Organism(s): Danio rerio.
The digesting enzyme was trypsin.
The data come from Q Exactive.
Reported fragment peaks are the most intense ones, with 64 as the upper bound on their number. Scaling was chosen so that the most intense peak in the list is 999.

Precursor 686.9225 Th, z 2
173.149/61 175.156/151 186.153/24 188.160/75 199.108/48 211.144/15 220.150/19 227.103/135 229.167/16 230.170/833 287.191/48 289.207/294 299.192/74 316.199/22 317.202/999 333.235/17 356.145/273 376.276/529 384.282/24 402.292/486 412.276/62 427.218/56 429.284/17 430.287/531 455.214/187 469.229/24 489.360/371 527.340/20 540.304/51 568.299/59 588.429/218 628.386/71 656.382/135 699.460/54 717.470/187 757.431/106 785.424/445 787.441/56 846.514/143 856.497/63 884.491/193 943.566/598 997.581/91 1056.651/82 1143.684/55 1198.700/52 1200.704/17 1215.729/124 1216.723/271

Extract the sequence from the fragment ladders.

Precursor m/z = 686.9225, charge = 2+, neutral mass = 1371.830 Da.

Start at 19.018 (water plus a proton) and follow the y series from the C-terminus:
y1 376.276: +357.258 = K(+229.16)
y2 489.360: +113.084 = L/I
y3 588.429: +99.069 = V
y4 717.470: +129.041 = E
y5 846.514: +129.044 = E
y6 943.566: +97.052 = P
y7 1056.651: +113.085 = L/I
Beyond the last y ion, up to the whole peptide (MH+): 316.19 = S with the terminal +229.16

b series (read from the N-terminus; start 1.007, a proton):
b1 317.202: +316.195 = S with the terminal +229.16
b2 430.287: +113.085 = L/I
b3 527.340: +97.053 = P
b4 656.382: +129.042 = E
b5 785.424: +129.042 = E
b6 884.491: +99.067 = V
b7 997.581: +113.090 = L/I
Gap from the last b ion to MH+ - H2O: 357.25 = K(+229.16)

For the matched peptide, [+229.1629]-SLPEEVIK[+229.1629], the calculated mass is 1371.838 Da. Telling L from I takes more than these masses.

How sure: very high
Identified fragments:
376.28 → y1
489.36 → y2
588.43 → y3
717.47 → y4
846.51 → y5
943.57 → y6
1056.65 → y7
317.20 → b1
430.29 → b2
527.34 → b3
656.38 → b4
785.42 → b5
884.49 → b6
997.58 → b7
699.46 → y4-H2O
412.28 → b2-H2O
289.21 → a1
402.29 → a2
628.39 → a4
757.43 → a5
856.50 → a6
199.11 → int(PE-CO)
211.14 → int(LP)
227.10 → int(PE)
356.15 → int(PEE)
455.21 → int(PEEV)
469.23 → int(LPEE)
568.30 → int(PEEVI)
230.17 → tag ion